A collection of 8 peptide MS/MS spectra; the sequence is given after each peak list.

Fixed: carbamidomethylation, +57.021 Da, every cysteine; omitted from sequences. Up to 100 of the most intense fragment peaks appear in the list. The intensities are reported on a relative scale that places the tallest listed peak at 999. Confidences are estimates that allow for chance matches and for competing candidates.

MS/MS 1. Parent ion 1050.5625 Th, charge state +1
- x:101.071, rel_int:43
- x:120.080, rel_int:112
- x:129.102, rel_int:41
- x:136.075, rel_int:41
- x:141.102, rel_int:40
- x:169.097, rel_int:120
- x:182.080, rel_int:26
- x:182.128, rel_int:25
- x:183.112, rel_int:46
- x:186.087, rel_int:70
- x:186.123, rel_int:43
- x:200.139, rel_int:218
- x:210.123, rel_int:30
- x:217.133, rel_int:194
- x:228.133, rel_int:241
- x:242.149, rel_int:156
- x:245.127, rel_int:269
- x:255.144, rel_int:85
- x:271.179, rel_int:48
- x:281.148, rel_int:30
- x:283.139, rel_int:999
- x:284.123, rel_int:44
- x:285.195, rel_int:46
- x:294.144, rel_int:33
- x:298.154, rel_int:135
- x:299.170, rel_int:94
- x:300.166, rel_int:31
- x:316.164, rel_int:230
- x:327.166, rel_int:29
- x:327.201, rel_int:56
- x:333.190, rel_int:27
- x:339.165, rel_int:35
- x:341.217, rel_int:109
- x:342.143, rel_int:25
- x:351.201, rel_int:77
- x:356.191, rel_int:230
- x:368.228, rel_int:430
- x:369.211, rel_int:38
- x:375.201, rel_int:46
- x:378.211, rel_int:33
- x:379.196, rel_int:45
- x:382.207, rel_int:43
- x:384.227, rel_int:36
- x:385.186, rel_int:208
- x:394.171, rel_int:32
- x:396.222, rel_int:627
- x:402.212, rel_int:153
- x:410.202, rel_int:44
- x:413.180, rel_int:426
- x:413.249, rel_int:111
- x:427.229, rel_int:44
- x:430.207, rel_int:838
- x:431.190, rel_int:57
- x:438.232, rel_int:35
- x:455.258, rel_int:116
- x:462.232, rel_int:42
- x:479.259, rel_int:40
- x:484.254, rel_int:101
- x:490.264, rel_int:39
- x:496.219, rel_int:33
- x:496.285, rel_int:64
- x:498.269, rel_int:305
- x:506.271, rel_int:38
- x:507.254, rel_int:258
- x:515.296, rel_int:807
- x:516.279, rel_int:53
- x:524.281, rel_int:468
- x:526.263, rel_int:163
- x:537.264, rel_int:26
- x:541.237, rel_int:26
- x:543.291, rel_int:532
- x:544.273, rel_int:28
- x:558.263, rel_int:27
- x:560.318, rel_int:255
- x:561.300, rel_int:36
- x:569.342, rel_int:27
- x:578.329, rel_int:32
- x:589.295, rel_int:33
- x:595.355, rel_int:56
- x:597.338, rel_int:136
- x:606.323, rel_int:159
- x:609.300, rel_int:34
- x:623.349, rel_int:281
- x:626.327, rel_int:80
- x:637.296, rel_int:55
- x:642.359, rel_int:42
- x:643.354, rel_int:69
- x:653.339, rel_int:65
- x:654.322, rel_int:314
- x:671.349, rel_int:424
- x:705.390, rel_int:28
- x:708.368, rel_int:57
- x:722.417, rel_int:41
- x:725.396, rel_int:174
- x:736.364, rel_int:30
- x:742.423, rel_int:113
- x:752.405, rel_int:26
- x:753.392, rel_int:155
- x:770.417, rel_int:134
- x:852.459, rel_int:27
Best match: FPANIQVVY
Probability correct: 99%
Alternative assignments: n/a
Elemental formula: C51H75N11O13
Theoretical neutral mass: 1049.5546 Da
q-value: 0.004
From protein: Proteasome adapter and scaffold protein ECM29 (ECPAS, Q5VYK3)
Assigned peaks: imm(Q) = 101.071, imm(F) = 120.080, imm(Y) = 136.075, y1 = 182.080, a2 = 217.133, b2 = 245.127, y2 = 281.148, PAN internal = 283.139, ANI internal = 299.170, b3 = 316.164, QVV internal = 327.201, IQV internal = 341.217, NIQ internal = 356.191, PANI internal = 396.222, a4 = 402.212, b4-NH3 = 413.180, ANIQ internal = 427.229, b4 = 430.207, NIQV internal = 455.258, y4-H2O = 490.264, a5 = 515.296, PANIQ internal = 524.281, b5-NH3 = 526.263, b5 = 543.291, PANIQV internal = 623.349, a6 = 643.354, b6-H2O = 653.339, b6-NH3 = 654.322, b6 = 671.349, a7 = 742.423, b7-H2O = 752.405, b7-NH3 = 753.392, b7 = 770.417, b8-NH3 = 852.459

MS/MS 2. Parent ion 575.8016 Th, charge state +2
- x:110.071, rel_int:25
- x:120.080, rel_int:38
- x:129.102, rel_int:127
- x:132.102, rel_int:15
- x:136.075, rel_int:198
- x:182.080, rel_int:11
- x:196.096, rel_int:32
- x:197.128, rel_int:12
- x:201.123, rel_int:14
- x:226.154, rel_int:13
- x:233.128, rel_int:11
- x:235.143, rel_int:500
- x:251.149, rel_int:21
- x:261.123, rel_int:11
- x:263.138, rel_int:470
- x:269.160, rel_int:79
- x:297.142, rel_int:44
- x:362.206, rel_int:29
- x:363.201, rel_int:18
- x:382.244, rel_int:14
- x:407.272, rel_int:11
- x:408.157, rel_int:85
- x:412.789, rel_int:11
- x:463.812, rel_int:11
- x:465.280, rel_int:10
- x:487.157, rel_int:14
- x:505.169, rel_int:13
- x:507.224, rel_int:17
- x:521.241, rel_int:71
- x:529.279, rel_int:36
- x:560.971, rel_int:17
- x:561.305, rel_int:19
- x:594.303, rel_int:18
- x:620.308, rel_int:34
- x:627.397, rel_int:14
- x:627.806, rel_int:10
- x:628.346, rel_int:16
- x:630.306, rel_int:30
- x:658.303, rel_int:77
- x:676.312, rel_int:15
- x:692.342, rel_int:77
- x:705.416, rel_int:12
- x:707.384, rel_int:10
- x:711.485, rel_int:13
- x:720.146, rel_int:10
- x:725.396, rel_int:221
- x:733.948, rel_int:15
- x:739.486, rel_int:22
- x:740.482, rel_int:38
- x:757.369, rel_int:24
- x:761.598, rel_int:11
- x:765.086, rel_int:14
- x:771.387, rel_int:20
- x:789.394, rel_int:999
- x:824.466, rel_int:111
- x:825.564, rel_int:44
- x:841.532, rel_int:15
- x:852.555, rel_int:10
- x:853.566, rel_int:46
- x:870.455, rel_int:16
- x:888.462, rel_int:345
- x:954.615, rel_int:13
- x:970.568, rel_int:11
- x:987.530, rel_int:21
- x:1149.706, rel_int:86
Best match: YVVPYM[Oxidation]IHL
Probability correct: 99%
Alternative assignments: n/a
Elemental formula: C56H83N11O13S
Theoretical neutral mass: 1149.5893 Da
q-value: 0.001
From protein: Sister chromatid cohesion protein PDS5 homolog A (PDS5A, Q29RF7)
Assigned peaks: imm(H) = 110.071, y1 = 132.102, imm(Y) = 136.075, VP internal = 197.128, PY-CO internal = 233.128, a2 = 235.143, y2-H2O = 251.149, PY internal = 261.123, b2 = 263.138, y2 = 269.160, b3 = 362.206, y3 = 382.244, PYM[Oxidation] internal = 408.157, y4-CH4SO = 465.280, VPYM[Oxidation] internal = 507.224, PYM[Oxidation]I internal = 521.241, y4 = 529.279, y5-CH4SO = 628.346, PYM[Oxidation]IH internal = 658.303, y5 = 692.342, y6-CH4SO = 725.396, y6 = 789.394, y7-CH4SO = 824.466, y7 = 888.462, y8 = 987.530

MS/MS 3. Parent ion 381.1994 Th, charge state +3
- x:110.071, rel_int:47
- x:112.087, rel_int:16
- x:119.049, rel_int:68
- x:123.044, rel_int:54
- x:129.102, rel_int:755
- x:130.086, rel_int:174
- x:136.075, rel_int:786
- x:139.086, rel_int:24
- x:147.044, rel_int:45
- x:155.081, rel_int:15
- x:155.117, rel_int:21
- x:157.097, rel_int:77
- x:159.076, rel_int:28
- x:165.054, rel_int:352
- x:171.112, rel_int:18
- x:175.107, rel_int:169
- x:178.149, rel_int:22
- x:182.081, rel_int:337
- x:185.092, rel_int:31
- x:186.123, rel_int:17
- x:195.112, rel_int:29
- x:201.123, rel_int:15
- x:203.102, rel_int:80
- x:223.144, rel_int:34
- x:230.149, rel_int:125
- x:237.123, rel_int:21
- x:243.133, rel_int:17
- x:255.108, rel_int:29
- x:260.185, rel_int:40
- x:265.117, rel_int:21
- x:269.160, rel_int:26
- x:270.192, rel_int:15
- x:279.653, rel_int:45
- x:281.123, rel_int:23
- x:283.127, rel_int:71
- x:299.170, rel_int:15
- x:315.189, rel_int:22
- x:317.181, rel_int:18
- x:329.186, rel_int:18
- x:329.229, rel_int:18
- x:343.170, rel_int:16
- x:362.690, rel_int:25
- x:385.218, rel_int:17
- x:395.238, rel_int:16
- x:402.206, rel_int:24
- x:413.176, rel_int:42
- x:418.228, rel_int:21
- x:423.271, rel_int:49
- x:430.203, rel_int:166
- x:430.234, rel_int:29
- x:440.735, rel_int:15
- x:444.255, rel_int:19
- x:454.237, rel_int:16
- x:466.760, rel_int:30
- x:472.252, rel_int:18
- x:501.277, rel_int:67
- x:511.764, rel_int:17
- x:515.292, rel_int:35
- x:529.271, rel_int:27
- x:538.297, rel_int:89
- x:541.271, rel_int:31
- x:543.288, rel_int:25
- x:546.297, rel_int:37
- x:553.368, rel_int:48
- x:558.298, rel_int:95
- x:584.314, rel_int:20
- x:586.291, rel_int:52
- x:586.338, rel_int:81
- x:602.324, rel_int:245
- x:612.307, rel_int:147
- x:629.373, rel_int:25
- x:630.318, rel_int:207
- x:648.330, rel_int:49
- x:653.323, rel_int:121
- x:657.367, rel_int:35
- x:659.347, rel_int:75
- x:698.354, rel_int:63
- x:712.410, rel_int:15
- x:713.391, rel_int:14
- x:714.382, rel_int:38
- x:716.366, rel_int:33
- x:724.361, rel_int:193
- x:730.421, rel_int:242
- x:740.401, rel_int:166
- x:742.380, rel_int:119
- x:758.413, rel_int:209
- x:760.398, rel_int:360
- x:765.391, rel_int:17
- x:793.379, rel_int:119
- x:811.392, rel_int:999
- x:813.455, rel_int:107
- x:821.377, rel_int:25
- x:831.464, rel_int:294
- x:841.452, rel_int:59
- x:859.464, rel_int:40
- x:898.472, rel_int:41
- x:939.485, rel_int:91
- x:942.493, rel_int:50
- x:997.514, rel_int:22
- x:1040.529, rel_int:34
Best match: TTKSADRVTY
Probability correct: 99%
Alternative assignments: n/a
Elemental formula: C48H80N14O18
Theoretical neutral mass: 1140.5775 Da
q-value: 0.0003
From protein: A-kinase anchor protein 11 (AKAP11, Q9UKA4)
Assigned peaks: imm(R-NH3) = 112.087, imm(Y) = 136.075, b3-H2O^2 = 157.097, SA internal = 159.076, a2 = 175.107, y1 = 182.081, b2-H2O = 185.092, VT internal = 201.123, b2 = 203.102, TK internal = 230.149, y2-H2O = 265.117, y2 = 283.127, TKS-H2O internal = 299.170, TKS internal = 317.181, ADR internal = 343.170, b4 = 418.228, SADR internal = 430.203, b8^2 = 430.234, DRVT internal = 472.252, y9-H2O^2 = 511.764, y4 = 538.297, y5 = 653.323, y6 = 724.361, b7-H2O = 742.380, b7 = 760.398, y7-H2O = 793.379, y7 = 811.392, a8 = 831.464, b8-H2O = 841.452, b8 = 859.464, y8 = 939.485, b9-H2O = 942.493, y9 = 1040.529

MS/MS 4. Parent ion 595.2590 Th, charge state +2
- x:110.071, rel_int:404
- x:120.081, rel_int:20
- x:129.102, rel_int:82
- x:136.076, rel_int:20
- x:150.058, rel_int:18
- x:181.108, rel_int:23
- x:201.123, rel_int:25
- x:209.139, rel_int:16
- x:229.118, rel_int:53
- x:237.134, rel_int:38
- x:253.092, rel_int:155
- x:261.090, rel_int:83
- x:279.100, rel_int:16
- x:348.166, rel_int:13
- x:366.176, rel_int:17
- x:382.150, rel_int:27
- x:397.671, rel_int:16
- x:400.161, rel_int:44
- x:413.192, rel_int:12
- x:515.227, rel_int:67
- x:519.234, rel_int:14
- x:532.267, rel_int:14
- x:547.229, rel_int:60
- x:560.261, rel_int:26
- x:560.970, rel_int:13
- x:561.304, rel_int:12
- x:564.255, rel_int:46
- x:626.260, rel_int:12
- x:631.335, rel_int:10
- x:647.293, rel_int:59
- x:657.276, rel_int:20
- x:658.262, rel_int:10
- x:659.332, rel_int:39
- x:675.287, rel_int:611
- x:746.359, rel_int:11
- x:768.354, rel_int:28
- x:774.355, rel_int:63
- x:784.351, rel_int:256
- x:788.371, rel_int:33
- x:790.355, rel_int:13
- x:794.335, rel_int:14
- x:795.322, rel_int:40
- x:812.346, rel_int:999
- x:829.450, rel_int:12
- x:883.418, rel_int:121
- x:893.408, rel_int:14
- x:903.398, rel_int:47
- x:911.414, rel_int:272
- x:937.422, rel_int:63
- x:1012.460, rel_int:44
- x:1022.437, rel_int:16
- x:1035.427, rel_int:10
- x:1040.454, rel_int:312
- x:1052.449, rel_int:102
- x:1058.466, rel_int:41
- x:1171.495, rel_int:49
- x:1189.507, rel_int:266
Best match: HDFFQHVEM
Probability correct: 99%
Alternative assignments: n/a
Elemental formula: C54H72N14O15S
Theoretical neutral mass: 1188.5022 Da
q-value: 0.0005
From protein: Splicing factor 3B subunit 3 (SF3B3, Q15393)
Assigned peaks: imm(H) = 110.071, imm(F) = 120.081, y1 = 150.058, VE-CO internal = 201.123, HV-CO internal = 209.139, VE internal = 229.118, HV internal = 237.134, b2 = 253.092, y2-H2O = 261.090, y2 = 279.100, HVE-H2O internal = 348.166, HVE internal = 366.176, b3-H2O = 382.150, b6-H2O^2 = 397.671, b3 = 400.161, FQH internal = 413.192, y4 = 515.227, a4 = 519.234, b4 = 547.229, FFQH internal = 560.261, y5-NH3 = 626.260, a5 = 647.293, b5-H2O = 657.276, b5-NH3 = 658.262, b5 = 675.287, a6 = 784.351, y6 = 790.355, b6-H2O = 794.335, b6-NH3 = 795.322, b6 = 812.346, a7 = 883.418, b7-H2O = 893.408, b7 = 911.414, y7 = 937.422, a8 = 1012.460, b8-H2O = 1022.437, y8-NH3 = 1035.427, b8 = 1040.454, y8 = 1052.449, prec = 1189.507

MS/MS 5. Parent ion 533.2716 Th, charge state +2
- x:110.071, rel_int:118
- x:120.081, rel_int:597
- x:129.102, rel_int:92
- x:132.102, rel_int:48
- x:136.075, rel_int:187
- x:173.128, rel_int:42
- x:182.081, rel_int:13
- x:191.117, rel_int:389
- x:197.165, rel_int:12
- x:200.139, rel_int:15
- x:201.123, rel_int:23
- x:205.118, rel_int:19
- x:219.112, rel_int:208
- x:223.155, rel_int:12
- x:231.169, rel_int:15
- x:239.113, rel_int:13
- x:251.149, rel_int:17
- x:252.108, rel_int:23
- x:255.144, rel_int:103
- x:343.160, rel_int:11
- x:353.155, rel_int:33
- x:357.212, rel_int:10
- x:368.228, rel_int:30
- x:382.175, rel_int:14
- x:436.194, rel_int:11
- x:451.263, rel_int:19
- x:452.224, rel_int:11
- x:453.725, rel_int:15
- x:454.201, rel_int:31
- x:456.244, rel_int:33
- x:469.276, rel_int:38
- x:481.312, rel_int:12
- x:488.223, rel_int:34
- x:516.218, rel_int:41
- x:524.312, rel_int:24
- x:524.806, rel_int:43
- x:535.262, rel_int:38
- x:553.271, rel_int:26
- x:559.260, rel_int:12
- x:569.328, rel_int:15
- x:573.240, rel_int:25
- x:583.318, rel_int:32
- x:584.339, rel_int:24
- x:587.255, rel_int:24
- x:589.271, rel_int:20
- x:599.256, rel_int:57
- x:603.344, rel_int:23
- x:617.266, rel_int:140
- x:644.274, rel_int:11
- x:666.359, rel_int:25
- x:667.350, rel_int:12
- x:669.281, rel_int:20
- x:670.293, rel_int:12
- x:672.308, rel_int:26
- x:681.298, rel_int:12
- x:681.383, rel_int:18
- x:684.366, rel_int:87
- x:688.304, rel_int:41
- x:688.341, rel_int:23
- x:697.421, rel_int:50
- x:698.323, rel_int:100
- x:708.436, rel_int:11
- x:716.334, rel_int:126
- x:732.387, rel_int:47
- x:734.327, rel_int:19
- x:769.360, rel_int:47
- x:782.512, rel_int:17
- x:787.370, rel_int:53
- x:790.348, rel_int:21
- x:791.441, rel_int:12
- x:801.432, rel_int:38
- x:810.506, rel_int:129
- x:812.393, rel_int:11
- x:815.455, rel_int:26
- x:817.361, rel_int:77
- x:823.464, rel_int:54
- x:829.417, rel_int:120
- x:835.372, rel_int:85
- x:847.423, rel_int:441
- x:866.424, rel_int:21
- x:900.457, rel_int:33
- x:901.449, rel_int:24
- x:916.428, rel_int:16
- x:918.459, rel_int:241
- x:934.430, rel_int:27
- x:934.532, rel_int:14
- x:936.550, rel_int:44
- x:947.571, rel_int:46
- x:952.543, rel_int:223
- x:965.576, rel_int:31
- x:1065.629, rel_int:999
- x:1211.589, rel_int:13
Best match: FAYTNHTVL
Probability correct: 99%
Alternative assignments: n/a
Elemental formula: C50H72N12O14
Theoretical neutral mass: 1064.5291 Da
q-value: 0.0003
From protein: Glycogen phosphorylase, liver form (PYGL, P06737)
Assigned peaks: imm(H) = 110.071, imm(F) = 120.081, y1 = 132.102, imm(Y) = 136.075, TV-CO internal = 173.128, a2 = 191.117, TV internal = 201.123, b2 = 219.112, y2 = 231.169, HT internal = 239.113, NH internal = 252.108, TNH internal = 353.155, b3 = 382.175, y4-H2O = 451.263, NHTV internal = 452.224, TNHT internal = 454.201, y4 = 469.276, YTNH internal = 516.218, y5 = 583.318, y6-H2O = 666.359, y6 = 684.366, b6 = 734.327, b7-H2O = 817.361, y7-H2O = 829.417, b7 = 835.372, y7 = 847.423, y8-H2O = 900.457, y8-NH3 = 901.449, b8-H2O = 916.428, y8 = 918.459, b8 = 934.430

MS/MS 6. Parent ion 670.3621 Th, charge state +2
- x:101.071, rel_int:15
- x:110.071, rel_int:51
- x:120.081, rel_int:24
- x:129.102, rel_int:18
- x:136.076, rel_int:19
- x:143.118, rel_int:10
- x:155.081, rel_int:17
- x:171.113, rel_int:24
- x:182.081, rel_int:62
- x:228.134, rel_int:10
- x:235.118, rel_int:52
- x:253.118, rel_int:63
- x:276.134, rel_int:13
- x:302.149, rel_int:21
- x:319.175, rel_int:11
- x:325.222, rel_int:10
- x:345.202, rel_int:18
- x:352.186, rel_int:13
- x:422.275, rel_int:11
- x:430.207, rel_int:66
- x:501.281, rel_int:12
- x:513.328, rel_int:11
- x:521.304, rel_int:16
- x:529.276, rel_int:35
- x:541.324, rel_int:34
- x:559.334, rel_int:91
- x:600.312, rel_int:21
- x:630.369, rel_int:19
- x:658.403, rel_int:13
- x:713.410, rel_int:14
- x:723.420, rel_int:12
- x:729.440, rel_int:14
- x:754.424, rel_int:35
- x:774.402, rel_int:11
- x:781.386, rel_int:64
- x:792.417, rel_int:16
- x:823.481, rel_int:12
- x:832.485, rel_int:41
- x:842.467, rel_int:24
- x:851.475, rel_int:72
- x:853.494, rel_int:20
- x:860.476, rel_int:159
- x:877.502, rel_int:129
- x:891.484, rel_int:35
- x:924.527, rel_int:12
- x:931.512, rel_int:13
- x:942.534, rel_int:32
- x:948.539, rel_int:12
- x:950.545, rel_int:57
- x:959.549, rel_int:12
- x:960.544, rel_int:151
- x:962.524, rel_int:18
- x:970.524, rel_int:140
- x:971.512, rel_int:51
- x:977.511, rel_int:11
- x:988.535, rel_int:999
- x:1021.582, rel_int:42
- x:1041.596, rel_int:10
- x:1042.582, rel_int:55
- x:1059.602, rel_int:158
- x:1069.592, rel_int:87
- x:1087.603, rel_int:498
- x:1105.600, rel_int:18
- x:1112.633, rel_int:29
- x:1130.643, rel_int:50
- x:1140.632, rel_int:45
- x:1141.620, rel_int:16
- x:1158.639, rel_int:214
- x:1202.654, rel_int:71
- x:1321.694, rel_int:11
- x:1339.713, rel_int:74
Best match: HPKPVPGFQVAY
Probability correct: 99%
Alternative assignments: n/a
Elemental formula: C65H94N16O15
Theoretical neutral mass: 1338.7085 Da
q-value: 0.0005
From protein: Ribosomal RNA-processing protein 7 homolog A (RRP7A, Q9Y3A4)
Assigned peaks: imm(Q) = 101.071, imm(H) = 110.071, imm(F) = 120.081, imm(Y) = 136.076, VA-CO internal = 143.118, PG internal = 155.081, VA internal = 171.113, y1 = 182.081, QV internal = 228.134, b2 = 235.118, y2 = 253.118, FQ internal = 276.134, PGF internal = 302.149, KPV internal = 325.222, b3-H2O = 345.202, y3 = 352.186, PKPV internal = 422.275, PGFQ internal = 430.207, PGFQV internal = 529.276, b5-H2O = 541.324, b5 = 559.334, PGFQVA internal = 600.312, b7 = 713.410, y7 = 781.386, a8 = 832.485, b8-H2O = 842.467, b8 = 860.476, a9 = 960.544, b9-H2O = 970.524, b9-NH3 = 971.512, y9 = 977.511, b9 = 988.535, a10 = 1059.602, b10-H2O = 1069.592, b10 = 1087.603, y10 = 1105.600, a11 = 1130.643, b11-H2O = 1140.632, b11-NH3 = 1141.620, b11 = 1158.639, y11 = 1202.654, prec = 1339.713

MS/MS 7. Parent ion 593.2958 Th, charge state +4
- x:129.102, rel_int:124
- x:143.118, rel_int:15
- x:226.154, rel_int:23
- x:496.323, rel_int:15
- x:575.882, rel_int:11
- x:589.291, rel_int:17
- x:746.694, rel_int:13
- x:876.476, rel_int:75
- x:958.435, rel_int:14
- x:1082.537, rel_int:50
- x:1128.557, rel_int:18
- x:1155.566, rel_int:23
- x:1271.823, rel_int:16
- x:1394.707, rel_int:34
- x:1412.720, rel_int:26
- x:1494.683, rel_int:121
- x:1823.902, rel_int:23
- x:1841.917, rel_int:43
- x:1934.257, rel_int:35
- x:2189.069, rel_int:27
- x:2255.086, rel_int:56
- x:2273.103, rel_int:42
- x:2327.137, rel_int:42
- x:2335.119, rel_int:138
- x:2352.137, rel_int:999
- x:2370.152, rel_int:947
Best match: PGKMDSRGEHRQDRRERPY
Probability correct: 90%
Alternative assignments: n/a
Elemental formula: C96H156N38O31S
Theoretical neutral mass: 2369.1519 Da
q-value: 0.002
From protein: RNA-binding protein FUS (FUS, P35637)
Assigned peaks: y6 = 876.476, b9 = 958.435, y10-H2O = 1394.707, y10 = 1412.720, b13 = 1494.683, y14-H2O = 1823.902, y14 = 1841.917, b18 = 2189.069, y18-H2O = 2255.086, y18 = 2273.103, prec = 2370.152

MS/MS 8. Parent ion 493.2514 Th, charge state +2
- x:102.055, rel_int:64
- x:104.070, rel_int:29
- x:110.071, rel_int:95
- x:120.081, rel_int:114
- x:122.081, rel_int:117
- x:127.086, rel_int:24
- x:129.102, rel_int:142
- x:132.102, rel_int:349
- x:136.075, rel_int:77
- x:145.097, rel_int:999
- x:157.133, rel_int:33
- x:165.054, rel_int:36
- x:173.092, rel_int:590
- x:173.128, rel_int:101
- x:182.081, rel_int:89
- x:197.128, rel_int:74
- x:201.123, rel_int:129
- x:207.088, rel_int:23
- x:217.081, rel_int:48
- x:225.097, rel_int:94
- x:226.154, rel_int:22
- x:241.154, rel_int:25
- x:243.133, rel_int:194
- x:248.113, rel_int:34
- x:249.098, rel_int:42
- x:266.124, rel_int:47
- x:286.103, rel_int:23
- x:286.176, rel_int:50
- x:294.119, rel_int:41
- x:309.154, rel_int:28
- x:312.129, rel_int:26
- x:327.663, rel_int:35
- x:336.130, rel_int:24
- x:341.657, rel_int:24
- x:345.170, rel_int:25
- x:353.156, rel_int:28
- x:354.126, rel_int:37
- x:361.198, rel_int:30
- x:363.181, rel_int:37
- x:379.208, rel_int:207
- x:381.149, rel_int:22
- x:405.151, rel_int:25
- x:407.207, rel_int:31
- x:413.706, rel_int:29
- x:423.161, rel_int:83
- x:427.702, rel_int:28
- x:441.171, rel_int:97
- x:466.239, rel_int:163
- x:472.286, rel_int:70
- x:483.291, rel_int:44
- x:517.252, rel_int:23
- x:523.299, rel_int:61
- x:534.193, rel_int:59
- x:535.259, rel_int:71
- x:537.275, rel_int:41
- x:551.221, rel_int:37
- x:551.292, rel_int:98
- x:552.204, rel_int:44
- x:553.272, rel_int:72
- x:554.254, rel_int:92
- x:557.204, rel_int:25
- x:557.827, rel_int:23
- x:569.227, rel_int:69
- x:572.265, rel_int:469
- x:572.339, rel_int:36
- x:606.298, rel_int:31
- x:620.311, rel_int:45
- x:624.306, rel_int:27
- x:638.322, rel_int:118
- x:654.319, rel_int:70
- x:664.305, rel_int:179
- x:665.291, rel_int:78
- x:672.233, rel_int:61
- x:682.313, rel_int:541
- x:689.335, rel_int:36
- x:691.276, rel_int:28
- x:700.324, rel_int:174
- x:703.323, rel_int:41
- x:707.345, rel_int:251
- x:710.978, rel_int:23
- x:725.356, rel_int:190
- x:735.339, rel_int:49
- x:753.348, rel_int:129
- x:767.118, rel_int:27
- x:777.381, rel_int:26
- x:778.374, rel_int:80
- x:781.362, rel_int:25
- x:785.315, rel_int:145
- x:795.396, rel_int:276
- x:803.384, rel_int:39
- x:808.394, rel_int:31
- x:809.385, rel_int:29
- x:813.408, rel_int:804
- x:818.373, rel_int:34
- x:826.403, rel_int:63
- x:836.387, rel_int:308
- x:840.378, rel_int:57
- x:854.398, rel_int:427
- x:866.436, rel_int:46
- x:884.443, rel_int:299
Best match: TALQHSSEL
Probability correct: 99%
Alternative assignments: n/a
Elemental formula: C41H68N12O16
Theoretical neutral mass: 984.4876 Da
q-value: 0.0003
From protein: Integrator complex subunit 1 (INTS1, Q8N201)
Assigned peaks: imm(E) = 102.055, imm(H) = 110.071, y1 = 132.102, a2 = 145.097, b2 = 173.092, HS-H2O internal = 207.088, SE internal = 217.081, HS internal = 225.097, y2-H2O = 243.133, QH internal = 266.124, b3 = 286.176, HSS-H2O internal = 294.119, HSS internal = 312.129, y6-H2O^2 = 341.657, QHS internal = 353.156, b7^2 = 363.181, LQH internal = 379.208, y7^2 = 407.207, b8^2 = 427.702, HSSE internal = 441.171, LQHS internal = 466.239, a5 = 523.299, b5 = 551.292, y5-H2O = 554.254, y5 = 572.265, b6-H2O = 620.311, b6 = 638.322, y6-H2O = 682.313, y6 = 700.324, b7-H2O = 707.345, b7 = 725.356, y7-H2O = 795.396, y7 = 813.408, a8 = 826.403, b8-H2O = 836.387, b8 = 854.398, y8-H2O = 866.436, y8 = 884.443

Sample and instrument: No protease was used to prepare these peptides. Instrument = Orbitrap Fusion Lumos.